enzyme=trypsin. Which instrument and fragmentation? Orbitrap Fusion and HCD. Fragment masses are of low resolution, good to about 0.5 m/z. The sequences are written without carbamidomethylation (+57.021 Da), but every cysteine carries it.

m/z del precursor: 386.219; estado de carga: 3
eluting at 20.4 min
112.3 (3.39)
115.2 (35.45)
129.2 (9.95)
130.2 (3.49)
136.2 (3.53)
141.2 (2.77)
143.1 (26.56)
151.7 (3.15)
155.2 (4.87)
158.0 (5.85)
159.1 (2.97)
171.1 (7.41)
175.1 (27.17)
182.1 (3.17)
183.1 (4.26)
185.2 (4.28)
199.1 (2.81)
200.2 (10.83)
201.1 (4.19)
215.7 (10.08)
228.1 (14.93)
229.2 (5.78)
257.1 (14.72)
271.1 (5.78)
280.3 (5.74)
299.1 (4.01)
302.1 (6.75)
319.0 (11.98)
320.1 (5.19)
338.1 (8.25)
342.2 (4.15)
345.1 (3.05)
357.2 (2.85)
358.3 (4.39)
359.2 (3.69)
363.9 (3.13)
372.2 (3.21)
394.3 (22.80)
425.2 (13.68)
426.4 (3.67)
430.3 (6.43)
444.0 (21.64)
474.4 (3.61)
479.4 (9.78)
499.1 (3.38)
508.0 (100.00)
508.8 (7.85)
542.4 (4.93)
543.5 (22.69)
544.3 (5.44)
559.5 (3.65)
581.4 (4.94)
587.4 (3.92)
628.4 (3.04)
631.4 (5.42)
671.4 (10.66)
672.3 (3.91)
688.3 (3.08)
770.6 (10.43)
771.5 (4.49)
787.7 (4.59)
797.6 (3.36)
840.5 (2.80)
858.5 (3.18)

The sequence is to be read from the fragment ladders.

The neutral mass is 1155.635 Da for the 3+ precursor at m/z 386.219.

y series (read from the C-terminus; start 19.018, water plus a proton):
y1 175.1: +156.1 = R
y3 430.3: +255.2 = a gap (could be R + V, in either order)
y4 559.5: +129.2 = E
y5 688.3: +128.8 = E
Step from the final y ion to the whole peptide (MH+): 468.3 = an unresolved gap

b ions in order from the N-terminus, measured from a proton (1.007):
b2 143.1: +142.1 = tentatively A + A
b3 200.2: +57.1 = G
b4 271.1: +70.9 = A

The complement of y 688.3 lies 198.2 from b 271.1: a gap (could be P + T, or V + V, in either order)

Sequence with mass gaps: [142.1]GA[198.2]EE[255.2]R.

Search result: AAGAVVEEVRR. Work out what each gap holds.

- AA: calculated 142.074, observed 142.1
- VV: calculated 198.137, observed 198.2
- VR: calculated 255.170, observed 255.2
Peptide mass: 1155.636 Da (calculated).

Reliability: 0.99
Interpreted peaks: {"115.2": "a2", "143.1": "b2", "175.1": "y1", "182.1": "b3-H2O", "200.2": "b3", "215.7": "y3 2+", "271.1": "b4", "394.3": "y6 2+", "430.3": "y3", "444.0": "y7 2+", "479.4": "y8 2+", "508.0": "y9 2+", "543.5": "y10 2+", "559.5": "y4", "688.3": "y5"}